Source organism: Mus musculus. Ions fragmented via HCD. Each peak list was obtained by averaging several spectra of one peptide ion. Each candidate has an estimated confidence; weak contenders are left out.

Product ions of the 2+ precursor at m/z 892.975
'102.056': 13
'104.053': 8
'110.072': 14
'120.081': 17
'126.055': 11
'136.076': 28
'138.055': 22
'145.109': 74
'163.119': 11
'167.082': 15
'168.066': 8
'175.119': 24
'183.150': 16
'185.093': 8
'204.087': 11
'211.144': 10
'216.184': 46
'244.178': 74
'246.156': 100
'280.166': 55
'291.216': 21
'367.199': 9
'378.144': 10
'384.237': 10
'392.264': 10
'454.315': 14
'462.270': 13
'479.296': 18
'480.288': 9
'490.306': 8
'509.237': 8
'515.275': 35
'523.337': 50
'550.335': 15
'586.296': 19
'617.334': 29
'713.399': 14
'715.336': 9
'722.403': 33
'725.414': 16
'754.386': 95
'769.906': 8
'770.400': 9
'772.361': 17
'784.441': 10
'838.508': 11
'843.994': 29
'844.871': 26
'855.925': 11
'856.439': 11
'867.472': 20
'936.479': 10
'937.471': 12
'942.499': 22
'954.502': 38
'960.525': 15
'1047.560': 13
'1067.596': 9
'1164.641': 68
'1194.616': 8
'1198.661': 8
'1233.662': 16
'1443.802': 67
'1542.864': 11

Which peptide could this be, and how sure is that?
1. [+144.1021]-VPLS[+79.9663]PLSLPAGPADAR 99%

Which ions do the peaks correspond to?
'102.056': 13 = ?
'104.053': 8 = ?
'110.072': 14 = ?
'120.081': 17 = ?
'126.055': 11 = ?
'136.076': 28 = ?
'138.055': 22 = ?
'145.109': 74 = cleaved tag
'163.119': 11 = ?
'167.082': 15 = ?
'168.066': 8 = ?
'175.119': 24 = y1
'183.150': 16 = int(PL-CO)
'185.093': 8 = ?
'204.087': 11 = ?
'211.144': 10 = int(PL)
'216.184': 46 = a1
'244.178': 74 = b1
'246.156': 100 = y2
'280.166': 55 = ?
'291.216': 21 = ?
'367.199': 9 = ?
'378.144': 10 = int(PLS[+79.9663])
'384.237': 10 = ?
'392.264': 10 = ?
'454.315': 14 = b3
'462.270': 13 = ?
'479.296': 18 = ?
'480.288': 9 = ?
'490.306': 8 = ?
'509.237': 8 = int(PAGPAD)
'515.275': 35 = ?
'523.337': 50 = b4-H3PO4
'550.335': 15 = ?
'586.296': 19 = y6
'617.334': 29 = y13-H3PO4++
'713.399': 14 = ?
'715.336': 9 = ?
'722.403': 33 = y15-H3PO4++
'725.414': 16 = ?
'754.386': 95 = y8
'769.906': 8 = ?
'770.400': 9 = ?
'772.361': 17 = ?
'784.441': 10 = ?
'838.508': 11 = ?
'843.994': 29 = parent-H3PO4++
'844.871': 26 = ?
'855.925': 11 = ?
'856.439': 11 = ?
'867.472': 20 = y9
'936.479': 10 = ?
'937.471': 12 = y10-NH3
'942.499': 22 = ?
'954.502': 38 = y10
'960.525': 15 = ?
'1047.560': 13 = ?
'1067.596': 9 = y11
'1164.641': 68 = y12
'1194.616': 8 = ?
'1198.661': 8 = ?
'1233.662': 16 = y13-H3PO4
'1443.802': 67 = y15-H3PO4
'1542.864': 11 = ?

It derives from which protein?
CREB-regulated transcription coactivator 2 (Crtc2, Q3U182), residues 431 to 446.

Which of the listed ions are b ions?
b1 and b3.